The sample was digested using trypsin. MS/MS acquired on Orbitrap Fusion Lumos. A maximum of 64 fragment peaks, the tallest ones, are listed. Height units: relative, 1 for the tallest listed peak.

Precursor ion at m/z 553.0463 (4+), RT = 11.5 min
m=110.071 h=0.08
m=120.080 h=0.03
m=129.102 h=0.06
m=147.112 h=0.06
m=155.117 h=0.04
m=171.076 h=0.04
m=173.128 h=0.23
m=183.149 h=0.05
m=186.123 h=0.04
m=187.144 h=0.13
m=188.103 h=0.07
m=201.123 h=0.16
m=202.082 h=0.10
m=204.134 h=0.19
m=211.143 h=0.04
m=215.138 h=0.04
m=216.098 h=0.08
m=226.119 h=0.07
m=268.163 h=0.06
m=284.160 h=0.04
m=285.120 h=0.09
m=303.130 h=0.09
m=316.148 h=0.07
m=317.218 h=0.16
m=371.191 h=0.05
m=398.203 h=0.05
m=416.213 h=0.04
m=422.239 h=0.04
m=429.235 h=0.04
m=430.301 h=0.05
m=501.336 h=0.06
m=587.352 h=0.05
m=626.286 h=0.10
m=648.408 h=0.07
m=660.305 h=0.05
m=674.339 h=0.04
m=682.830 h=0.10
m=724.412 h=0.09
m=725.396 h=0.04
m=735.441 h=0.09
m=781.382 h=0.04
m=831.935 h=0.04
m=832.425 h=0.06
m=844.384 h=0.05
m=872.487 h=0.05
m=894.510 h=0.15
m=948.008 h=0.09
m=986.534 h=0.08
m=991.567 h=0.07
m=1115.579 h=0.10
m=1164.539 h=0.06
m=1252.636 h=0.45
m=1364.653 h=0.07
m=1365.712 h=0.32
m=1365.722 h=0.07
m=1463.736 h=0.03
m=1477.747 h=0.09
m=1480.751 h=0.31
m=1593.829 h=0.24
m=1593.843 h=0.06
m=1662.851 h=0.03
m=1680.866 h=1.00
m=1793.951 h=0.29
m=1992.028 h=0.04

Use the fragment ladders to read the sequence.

The precursor m/z of 553.0463 at charge 4+ translates to a neutral mass of 2208.156 Da.

y ions in order from the C-terminus, measured from water plus a proton (19.018):
y1 147.112: +128.094 = K
y2 204.134: +57.022 = G
y3 317.218: +113.084 = L/I
y4 430.301: +113.083 = L/I
y5 501.336: +71.035 = A
y6 648.408: +147.072 = F
y7 735.441: +87.033 = S
y8 872.487: +137.046 = H
y9 986.534: +114.047 = N
y10 1115.579: +129.045 = E
y11 1252.636: +137.057 = H
y12 1365.722: +113.086 = L/I
y13 1480.751: +115.029 = D
y14 1593.843: +113.092 = L/I
y15 1680.866: +87.023 = S
y16 1793.951: +113.085 = L/I
From the last y ion to the whole peptide (MH+): 415.21 = unidentified residues

b-ion ladder, read starting at the N-terminus, from a single proton (1.007):
b2 201.123: +200.116 = tentatively L/I + S, or T + V, order unknown
b4 416.213: +215.090 = tentatively N + T, or Q + S, order unknown

That gives {200.116}{215.090}LSLDLHENHSFALLGK; these steps do not settle the rest. L is written for L/I.

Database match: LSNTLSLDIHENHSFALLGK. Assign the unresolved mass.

LS weighs 200.116, for the gap of 200.116.
NT weighs 215.091, for the gap of 215.090.
Calculated mass 2208.154 Da; observed 2208.156 Da.

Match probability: 99%
Annotation: Imm-H = 110.071 | Imm-F = 120.080 | y1-H2O = 129.102 | y1 = 147.112 | a2 = 173.128 | y2-H2O = 186.123 | internal TL-CO = 187.144 | internal NT-CO = 188.103 | b2 = 201.123 | internal SN = 202.082 | y2 = 204.134 | internal TL = 215.138 | internal NT = 216.098 | internal SNT-H2O = 285.120 | internal SNT = 303.130 | internal SLD = 316.148 | y3 = 317.218 | b4-H2O = 398.203 | b4 = 416.213 | internal LSLD = 429.235 | y4 = 430.301 | y5 = 501.336 | y6 = 648.408 | y7 = 735.441 | b14++ = 781.382 | y15-H2O++ = 831.935 | y15-NH3++ = 832.425 | y8 = 872.487 | y17++ = 948.008 | y9 = 986.534 | y10 = 1115.579 | y11 = 1252.636 | y12 = 1365.722 | y13-NH3 = 1463.736 | y13 = 1480.751 | y14 = 1593.843 | y15-H2O = 1662.851 | y15 = 1680.866 | y16 = 1793.951 | y18-NH3 = 1992.028